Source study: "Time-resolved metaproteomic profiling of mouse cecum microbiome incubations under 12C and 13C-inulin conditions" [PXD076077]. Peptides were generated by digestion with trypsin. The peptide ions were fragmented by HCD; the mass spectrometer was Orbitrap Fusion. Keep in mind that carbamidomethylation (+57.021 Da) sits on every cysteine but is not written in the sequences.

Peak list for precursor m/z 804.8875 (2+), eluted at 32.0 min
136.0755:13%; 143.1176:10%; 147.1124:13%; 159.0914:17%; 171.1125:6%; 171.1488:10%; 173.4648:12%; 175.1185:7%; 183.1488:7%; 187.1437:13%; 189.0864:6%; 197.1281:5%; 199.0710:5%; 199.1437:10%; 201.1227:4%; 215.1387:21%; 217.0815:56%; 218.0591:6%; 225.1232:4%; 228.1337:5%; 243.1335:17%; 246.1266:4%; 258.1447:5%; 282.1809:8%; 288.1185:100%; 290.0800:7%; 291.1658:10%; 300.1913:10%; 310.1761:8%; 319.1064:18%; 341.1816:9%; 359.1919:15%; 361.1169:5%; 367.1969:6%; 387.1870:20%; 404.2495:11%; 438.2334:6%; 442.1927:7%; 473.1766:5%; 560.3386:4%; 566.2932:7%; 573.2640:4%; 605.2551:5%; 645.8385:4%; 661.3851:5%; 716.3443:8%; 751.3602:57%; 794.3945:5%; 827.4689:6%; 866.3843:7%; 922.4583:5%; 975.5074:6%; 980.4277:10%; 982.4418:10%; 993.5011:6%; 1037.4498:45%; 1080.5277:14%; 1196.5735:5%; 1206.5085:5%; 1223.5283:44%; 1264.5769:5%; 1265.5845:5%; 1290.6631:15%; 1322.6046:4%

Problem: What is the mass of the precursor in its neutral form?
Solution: 1607.760 Da, calculated as (m/z − 1.00728) × 2.

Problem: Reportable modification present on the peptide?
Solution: No, none.

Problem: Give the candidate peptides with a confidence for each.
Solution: CGTPLSAQEVAQGYK
Probability correct: 98%

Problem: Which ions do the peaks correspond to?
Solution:
mz,ion
136.0755,Y immonium
147.1124,y1
218.0591,b2
310.1761,y2
319.1064,b3
367.1969,y3
566.2932,y5
645.8385,y12++
794.3945,y7
922.4583,y8
993.5011,y9
1080.5277,y10
1290.6631,y12

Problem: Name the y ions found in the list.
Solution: y1, y2, y3, y5, y7, y8, y9, y10 and y12.

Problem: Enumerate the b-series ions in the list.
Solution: b2 and b3.

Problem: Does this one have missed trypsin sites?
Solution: There are none.

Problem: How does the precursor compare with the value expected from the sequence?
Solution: The computed m/z is 804.8880; the error is therefore -0.6 ppm.